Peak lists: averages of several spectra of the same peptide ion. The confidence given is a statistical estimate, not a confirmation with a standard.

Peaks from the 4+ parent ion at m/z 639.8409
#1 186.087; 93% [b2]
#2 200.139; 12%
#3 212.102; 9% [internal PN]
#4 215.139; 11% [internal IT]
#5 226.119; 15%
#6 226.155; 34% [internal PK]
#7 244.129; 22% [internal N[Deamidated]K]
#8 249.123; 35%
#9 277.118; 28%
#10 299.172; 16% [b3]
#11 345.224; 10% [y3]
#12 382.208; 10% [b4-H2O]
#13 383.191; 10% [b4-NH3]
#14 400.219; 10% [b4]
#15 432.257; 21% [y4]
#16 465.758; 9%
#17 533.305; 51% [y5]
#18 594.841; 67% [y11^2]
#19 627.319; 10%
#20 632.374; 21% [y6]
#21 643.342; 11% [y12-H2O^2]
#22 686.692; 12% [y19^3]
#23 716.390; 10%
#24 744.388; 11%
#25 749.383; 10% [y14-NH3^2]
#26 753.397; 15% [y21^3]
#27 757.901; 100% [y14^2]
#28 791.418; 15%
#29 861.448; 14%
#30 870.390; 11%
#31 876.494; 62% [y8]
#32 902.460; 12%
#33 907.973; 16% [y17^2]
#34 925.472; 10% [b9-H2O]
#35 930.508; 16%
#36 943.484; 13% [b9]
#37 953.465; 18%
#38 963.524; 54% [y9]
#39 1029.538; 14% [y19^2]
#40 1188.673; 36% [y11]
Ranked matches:
1) ANITVN[Deamidated]KNSVPNDPKSPFVTSGIR	85%
2) ANITVNKN[Deamidated]SVPNDPKSPFVTSGIR	10%
Chemical formula: C111H182N32O37
Monoisotopic mass: 2555.3344 Da
Cleavages seen: 14 of 23
Protein: Serine hydroxymethyltransferase (glyA, P0A825)

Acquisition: This sample is of Escherichia coli origin. Fragmented using HCD.